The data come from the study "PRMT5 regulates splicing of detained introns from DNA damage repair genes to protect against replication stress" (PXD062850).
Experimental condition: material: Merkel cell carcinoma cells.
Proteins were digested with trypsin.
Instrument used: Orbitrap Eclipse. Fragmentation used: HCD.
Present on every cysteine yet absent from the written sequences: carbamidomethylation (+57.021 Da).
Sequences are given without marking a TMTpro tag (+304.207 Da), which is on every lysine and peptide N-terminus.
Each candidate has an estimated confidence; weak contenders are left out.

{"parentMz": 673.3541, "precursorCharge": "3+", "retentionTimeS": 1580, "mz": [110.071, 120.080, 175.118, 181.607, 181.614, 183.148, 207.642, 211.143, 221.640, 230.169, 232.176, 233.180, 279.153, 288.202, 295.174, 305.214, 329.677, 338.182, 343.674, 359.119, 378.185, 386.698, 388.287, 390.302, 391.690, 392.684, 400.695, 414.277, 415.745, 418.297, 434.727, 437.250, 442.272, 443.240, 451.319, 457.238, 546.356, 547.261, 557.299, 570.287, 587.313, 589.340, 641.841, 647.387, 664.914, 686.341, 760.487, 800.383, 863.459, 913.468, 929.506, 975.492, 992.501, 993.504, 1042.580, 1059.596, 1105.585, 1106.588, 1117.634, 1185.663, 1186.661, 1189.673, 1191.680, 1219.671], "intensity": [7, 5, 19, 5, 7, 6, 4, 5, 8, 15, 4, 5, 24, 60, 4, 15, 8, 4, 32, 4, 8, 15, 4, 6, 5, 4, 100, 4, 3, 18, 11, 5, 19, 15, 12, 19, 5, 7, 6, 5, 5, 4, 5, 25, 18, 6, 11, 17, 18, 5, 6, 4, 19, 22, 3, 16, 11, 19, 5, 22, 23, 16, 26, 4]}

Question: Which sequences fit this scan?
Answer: {"HDENILESEPIVYR": "99%"}

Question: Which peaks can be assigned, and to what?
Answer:
m/z 110.071: imm. H
m/z 175.118: y1
m/z 183.148: int PI-CO
m/z 211.143: int PI
m/z 221.640: b1²⁺
m/z 279.153: b2²⁺
m/z 305.214: intact tag
m/z 338.182: y2
m/z 343.674: b3²⁺
m/z 359.119: int DEN
m/z 391.690: b4-H2O²⁺
m/z 400.695: b4²⁺
m/z 414.277: a1
m/z 437.250: y3
m/z 442.272: b1
m/z 457.238: b5²⁺
m/z 557.299: b2
m/z 647.387: y5
m/z 686.341: b3
m/z 800.383: b4
m/z 863.459: y7
m/z 913.468: b5
m/z 992.501: y8
m/z 993.504: y8 iso1
m/z 1105.585: y9

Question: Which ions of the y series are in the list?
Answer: y1, y2, y3, y5, y7, y8 and y9.

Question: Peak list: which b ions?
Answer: b1, b2, b3, b4 and b5.